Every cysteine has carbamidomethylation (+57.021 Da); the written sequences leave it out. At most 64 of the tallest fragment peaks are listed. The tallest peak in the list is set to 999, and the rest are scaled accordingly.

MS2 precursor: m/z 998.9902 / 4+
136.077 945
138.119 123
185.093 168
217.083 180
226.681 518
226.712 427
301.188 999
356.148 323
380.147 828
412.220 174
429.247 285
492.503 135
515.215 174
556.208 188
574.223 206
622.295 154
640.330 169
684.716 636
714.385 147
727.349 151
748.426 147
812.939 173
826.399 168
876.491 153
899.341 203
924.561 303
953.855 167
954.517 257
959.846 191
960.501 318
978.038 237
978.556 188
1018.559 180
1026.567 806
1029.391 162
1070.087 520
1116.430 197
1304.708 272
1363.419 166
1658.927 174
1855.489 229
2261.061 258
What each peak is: 301.188 (y3 +PGK) | 429.247 (y4 +Q) | 924.561 (y9) | 1304.708 (y12 +ENH) | 1658.927 (y15 +LLQ) | 978.038 (y18^2 +PQA) | 1026.567 (y19^2 +P) | 684.716 (y19^3) | 1070.087 (y20^2 +S) | 959.846 (y27^3) | 217.083 (b2 +TD) | 380.147 (b3 +Y) | 1029.391 (b8) | 1116.430 (b9 +S) | 412.220 (y4-NH3) | 185.093 (internal-SP) | 356.148 (internal-PEE) | 574.223 (internal-PEEMS) | 136.077 (imm Y)
Potential peptides:
1. TDYYPEEMSPPLMNSVSPPQALLQENHPSVIVQPGK (prob. 0.90)
Modified residues: none | Calculated monoisotopic mass: 3991.9336 Da | Mass error: -0.5 ppm | Matched intensity: 61% | Cleavages seen: 12 of 35 | Protein: Krueppel-like factor 3 (KLF3, P57682) | Taxon: Homo sapiens | Precursor neutral mass: 3991.932 Da | Order not shown by the fragments: T1-D2, Y4-M8, P10-V16, P19-A21, L22-Q24, E25-H27, P28-V32, P34-K36

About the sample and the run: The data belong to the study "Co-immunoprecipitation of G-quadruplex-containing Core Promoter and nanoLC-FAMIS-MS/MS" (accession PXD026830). Sample organism: Homo sapiens. The sample: strain: HEK293T; material: nuclear extract; extract: pull-down with biotinylated G4-containing core promoter DNA; treatment: vehicle (DMSO). Protease for the digest: trypsin. The fragmentation method was HCD, and the measurements were made on Orbitrap Exploris 480.